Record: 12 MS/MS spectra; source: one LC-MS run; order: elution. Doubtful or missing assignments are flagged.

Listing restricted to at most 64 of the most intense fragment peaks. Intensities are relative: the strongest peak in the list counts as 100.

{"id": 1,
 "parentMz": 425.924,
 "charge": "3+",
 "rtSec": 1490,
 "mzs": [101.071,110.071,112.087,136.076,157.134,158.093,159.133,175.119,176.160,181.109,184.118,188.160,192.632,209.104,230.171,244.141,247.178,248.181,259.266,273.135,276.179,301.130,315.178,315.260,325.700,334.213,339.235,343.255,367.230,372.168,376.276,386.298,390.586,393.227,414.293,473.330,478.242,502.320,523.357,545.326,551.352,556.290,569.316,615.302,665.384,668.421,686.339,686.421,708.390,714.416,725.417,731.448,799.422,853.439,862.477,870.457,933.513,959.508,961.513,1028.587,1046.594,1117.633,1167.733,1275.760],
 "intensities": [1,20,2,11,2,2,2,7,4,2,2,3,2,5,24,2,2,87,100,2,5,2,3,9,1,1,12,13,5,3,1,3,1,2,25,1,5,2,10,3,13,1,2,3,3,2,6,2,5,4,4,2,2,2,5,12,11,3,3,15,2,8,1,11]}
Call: none found

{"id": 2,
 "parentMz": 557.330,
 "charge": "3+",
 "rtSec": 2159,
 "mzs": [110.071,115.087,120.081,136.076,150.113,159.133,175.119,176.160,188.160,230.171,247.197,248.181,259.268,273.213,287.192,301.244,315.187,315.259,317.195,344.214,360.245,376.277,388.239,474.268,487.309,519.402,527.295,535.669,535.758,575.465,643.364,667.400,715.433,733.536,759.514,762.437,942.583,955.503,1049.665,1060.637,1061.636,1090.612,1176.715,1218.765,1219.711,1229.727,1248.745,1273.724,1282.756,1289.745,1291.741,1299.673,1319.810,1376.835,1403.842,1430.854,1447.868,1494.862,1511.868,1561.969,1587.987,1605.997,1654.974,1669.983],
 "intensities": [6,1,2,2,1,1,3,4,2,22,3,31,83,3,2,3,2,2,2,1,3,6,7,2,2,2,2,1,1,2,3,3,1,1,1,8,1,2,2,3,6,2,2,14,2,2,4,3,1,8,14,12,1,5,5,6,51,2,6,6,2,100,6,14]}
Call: (tmt)-GTPASFM(ox)K(tmt)K(tmt) - 0.35
Peak identities:
whole tag: 230.171
y7-CH4SO+: 1218.765
b2+: 388.239
y1+: 376.277
b5+: 643.364
a2+: 360.245
b1+: 287.192
imm. F: 120.081
y2+: 733.536
y8-CH4SO+: 1319.810
y7+: 1282.756

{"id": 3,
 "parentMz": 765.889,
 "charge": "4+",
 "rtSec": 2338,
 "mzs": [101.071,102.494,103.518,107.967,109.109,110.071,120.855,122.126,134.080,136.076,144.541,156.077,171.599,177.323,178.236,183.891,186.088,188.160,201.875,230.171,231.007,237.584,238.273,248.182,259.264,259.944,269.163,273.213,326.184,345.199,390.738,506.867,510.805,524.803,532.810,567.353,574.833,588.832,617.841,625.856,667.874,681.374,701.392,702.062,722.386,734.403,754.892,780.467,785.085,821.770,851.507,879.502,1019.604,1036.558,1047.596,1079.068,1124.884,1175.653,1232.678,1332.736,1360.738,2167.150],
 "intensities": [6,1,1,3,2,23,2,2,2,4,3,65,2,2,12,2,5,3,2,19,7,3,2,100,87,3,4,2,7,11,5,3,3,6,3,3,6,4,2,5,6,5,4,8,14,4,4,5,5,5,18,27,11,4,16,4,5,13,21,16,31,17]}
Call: unassigned

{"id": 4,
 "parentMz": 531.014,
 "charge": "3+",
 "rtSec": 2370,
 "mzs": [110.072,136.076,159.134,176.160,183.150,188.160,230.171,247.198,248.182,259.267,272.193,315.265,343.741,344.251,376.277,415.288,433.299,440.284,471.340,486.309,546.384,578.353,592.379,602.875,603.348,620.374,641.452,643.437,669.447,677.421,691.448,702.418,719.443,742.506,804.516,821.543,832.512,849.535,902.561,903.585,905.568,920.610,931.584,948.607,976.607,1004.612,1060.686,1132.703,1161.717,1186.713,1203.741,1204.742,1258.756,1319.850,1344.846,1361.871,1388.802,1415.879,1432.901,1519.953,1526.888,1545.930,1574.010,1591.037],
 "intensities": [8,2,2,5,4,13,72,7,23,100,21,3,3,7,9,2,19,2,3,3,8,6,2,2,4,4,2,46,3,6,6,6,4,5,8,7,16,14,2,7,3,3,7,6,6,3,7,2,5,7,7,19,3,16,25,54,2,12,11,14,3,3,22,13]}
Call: (tmt)-TK(tmt)M(ox)IPLGK(tmt) - 0.55
Peak identities:
whole tag: 230.171
y4+: 643.437
y2+: 433.299
precursor+: 1591.037
y1+: 376.277
y3+: 546.384
b4+: 948.607
a4+: 920.610
y2-H2O+: 415.288

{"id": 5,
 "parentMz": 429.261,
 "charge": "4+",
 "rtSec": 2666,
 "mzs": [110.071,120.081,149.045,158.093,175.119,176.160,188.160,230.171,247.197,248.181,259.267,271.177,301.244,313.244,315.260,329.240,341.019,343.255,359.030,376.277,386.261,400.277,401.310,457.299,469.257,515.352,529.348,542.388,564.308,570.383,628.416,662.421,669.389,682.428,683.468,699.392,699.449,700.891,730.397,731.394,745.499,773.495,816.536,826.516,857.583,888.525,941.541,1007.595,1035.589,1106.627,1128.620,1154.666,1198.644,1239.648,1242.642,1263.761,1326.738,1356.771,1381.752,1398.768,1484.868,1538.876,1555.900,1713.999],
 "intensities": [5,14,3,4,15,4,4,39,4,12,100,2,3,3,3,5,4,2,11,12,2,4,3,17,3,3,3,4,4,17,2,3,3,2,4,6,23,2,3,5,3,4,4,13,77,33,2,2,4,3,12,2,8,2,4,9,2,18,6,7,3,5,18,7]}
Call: (tmt)-K(tmt)GEDFFRK(tmt) - 0.90
Peak identities:
whole tag: 230.171
b4+: 888.525
imm. F: 120.081
y4+: 826.516
y1+: 376.277
y7++: 564.308
b3+: 773.495
b5+: 1035.589
y2-NH3+: 515.352
y3-NH3+: 662.421
a3+: 745.499
a5+: 1007.595
y5+: 941.541

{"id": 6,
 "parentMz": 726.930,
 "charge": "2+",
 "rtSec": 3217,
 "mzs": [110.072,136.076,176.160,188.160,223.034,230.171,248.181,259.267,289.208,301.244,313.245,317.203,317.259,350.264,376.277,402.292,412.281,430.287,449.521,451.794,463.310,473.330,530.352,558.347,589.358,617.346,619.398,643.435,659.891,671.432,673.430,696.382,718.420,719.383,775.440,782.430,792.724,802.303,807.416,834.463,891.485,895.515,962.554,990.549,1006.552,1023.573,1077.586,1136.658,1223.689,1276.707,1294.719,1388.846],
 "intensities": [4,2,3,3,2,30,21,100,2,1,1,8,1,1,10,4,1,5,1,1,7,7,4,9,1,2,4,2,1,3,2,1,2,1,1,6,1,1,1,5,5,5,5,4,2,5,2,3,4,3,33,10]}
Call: (tmt)-SIQVFEGSK(tmt) - 0.60
Peak identities:
whole tag: 230.171
y1+: 376.277
b3+: 558.347
b1+: 317.203
y2+: 463.310
b2+: 430.287
y7+: 1023.573
y6+: 895.515
a7+: 962.554
a2+: 402.292
b7+: 990.549
a3+: 530.352
y8+: 1136.658
precursor-NH3++: 718.420
a1+: 289.208
y7-NH3+: 1006.552
b8+: 1077.586
b2-H2O+: 412.281

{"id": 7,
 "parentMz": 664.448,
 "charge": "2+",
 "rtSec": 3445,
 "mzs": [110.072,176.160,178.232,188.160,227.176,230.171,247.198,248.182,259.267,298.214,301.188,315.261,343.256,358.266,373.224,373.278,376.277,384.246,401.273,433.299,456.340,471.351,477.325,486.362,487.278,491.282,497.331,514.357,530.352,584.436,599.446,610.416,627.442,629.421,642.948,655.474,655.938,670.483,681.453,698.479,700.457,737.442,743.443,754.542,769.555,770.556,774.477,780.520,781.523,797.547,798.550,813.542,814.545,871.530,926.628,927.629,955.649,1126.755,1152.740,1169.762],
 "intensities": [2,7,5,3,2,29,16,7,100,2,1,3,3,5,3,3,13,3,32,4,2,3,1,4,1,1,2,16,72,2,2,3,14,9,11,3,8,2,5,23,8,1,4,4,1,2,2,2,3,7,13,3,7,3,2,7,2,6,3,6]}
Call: (tmt)-ILSRVPGK(tmt) - 0.90
Peak identities:
y3+: 530.352
whole tag: 230.171
y1+: 376.277
b5+: 798.550
y4+: 629.421
precursor-NH3++: 655.938
y1-H2O+: 358.266
y2+: 433.299
b5-NH3+: 781.523
b1+: 343.256
a1+: 315.261
b2+: 456.340

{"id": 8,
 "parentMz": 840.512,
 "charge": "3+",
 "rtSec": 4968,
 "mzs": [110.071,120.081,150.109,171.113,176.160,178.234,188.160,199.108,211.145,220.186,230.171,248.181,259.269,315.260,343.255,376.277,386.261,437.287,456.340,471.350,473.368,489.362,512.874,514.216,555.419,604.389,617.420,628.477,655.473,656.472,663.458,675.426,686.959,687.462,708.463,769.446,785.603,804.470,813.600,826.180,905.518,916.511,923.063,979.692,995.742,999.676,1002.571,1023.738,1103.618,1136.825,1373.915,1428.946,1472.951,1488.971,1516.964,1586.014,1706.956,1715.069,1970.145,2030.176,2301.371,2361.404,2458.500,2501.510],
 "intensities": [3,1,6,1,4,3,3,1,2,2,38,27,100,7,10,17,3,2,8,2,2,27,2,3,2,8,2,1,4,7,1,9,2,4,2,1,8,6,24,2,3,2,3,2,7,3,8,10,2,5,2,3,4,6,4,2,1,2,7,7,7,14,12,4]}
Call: no peptide assigned

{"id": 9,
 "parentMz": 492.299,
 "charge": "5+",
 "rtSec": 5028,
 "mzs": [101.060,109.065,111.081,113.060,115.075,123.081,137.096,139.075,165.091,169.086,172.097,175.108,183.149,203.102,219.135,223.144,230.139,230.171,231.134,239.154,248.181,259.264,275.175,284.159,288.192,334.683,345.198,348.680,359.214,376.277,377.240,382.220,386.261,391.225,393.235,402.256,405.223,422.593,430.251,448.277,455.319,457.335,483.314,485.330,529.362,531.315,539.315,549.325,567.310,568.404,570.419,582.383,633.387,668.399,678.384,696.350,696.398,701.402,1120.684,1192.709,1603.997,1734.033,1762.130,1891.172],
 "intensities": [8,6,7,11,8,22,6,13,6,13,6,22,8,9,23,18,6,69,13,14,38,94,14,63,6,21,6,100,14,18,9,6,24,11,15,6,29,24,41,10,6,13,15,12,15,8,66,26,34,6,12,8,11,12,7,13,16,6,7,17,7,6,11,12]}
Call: no reliable match

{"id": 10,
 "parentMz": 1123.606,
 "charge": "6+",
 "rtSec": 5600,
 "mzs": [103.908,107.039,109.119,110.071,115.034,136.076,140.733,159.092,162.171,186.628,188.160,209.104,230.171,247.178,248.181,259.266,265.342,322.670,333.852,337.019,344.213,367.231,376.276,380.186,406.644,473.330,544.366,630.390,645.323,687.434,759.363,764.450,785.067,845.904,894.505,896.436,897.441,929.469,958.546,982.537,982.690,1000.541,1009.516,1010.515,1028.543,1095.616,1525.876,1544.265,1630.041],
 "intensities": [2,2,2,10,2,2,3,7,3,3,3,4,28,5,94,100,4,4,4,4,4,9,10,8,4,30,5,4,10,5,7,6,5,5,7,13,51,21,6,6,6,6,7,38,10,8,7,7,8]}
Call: unassigned

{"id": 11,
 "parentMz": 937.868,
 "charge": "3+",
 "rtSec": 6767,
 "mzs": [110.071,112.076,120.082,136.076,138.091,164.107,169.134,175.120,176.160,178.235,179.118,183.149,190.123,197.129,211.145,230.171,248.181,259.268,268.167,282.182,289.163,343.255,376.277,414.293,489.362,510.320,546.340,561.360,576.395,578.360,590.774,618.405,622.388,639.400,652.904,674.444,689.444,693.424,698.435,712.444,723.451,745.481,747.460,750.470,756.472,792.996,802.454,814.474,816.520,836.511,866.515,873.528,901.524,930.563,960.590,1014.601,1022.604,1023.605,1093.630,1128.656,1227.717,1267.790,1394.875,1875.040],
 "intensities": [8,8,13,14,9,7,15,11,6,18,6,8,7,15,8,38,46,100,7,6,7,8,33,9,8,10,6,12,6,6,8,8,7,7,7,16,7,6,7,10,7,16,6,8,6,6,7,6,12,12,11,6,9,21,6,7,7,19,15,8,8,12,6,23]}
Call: (tmt)-LAFIAANYPVAESTNALFAELK(tmt) - 0.90
Peak identities:
whole tag: 230.171
y1+: 376.277
b7+: 930.563
b4+: 674.444
b5+: 745.481
b8+: 1093.630
imm. Y: 136.076
imm. F: 120.082
b3+: 561.360
b6+: 816.520
y5+: 836.511
b2+: 414.293
b1+: 343.255
y2+: 489.362
y3+: 618.405
y4+: 689.444
y13-H2O++: 802.454
internal-PVA: 268.167

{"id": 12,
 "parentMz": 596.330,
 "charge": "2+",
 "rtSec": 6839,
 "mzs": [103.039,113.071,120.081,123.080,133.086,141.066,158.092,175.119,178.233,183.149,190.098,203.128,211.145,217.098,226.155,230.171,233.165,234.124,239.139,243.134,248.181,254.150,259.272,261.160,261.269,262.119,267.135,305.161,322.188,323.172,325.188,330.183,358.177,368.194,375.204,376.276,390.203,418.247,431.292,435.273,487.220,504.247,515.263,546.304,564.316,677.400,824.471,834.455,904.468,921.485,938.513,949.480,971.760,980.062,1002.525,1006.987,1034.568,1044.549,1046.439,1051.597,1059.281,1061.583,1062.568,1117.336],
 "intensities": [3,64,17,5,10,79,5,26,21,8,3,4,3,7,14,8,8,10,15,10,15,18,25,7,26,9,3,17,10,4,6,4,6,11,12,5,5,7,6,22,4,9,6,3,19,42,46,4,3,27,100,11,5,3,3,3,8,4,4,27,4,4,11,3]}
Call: no peptide assigned

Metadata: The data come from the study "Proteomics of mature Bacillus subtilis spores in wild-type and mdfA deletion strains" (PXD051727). Source species: Bacillus subtilis PY79. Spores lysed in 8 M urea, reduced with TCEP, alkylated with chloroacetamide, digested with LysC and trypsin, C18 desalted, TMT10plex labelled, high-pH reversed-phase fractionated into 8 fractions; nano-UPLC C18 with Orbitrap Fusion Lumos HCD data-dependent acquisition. Conditions of this sample: strain: PY79; material: mature spores; extract: high pH reversed-phase peptide fraction; fraction: 7. Enzymatic digestion was performed using trypsin.